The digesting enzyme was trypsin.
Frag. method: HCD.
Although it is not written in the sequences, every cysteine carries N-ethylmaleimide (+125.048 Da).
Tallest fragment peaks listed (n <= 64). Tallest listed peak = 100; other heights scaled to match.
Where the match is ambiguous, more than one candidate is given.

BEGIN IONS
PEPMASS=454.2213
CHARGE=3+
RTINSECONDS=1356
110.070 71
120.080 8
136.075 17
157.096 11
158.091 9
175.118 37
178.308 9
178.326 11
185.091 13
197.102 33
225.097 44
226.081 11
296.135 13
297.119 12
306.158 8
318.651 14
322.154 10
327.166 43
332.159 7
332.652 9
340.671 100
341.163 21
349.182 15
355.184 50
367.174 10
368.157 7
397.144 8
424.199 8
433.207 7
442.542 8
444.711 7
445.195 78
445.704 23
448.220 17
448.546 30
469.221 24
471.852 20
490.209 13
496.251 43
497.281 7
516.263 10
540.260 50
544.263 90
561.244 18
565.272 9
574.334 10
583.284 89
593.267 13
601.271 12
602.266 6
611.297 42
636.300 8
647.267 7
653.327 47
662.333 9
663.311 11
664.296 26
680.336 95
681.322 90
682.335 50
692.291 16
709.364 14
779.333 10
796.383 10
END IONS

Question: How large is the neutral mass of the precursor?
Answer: It comes to 1359.642 Da, via (m/z − 1.00728) × 3.

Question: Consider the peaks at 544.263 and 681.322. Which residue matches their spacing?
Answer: Measured gap 137.059 versus residue mass 137.059: a match to histidine (H).

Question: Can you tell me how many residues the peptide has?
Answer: Peptide length = 11 residues.

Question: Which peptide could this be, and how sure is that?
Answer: RWSNHPSFSSR
P(correct): 0.99
Alternative assignments: none close

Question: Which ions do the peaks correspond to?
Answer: 110.070 -> immonium H, 120.080 -> immonium F, 157.096 -> int(PS-CO), 158.091 -> y1-NH3+, 175.118 -> y1+, 185.091 -> int(PS), 322.154 -> int(HPS), 332.159 -> y3-NH3+, 332.652 -> b5-NH3++, 340.671 -> y6++, 341.163 -> b5++, 349.182 -> y3+, 424.199 -> b7-H2O++, 433.207 -> b7++, 448.220 -> parent-H2O+++, 448.546 -> parent-NH3+++, 469.221 -> int(HPSF), 496.251 -> y4+, 544.263 -> b4+, 565.272 -> y5-H2O+, 583.284 -> y5+, 653.327 -> a5+, 663.311 -> b5-H2O+, 664.296 -> b5-NH3+, 680.336 -> y6+, 681.322 -> b5+

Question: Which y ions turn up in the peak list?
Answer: y1, y3, y4, y5 and y6.

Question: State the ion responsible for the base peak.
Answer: m/z 340.671 is y6++: the last 6 residues (PSFSSR), charge 2+.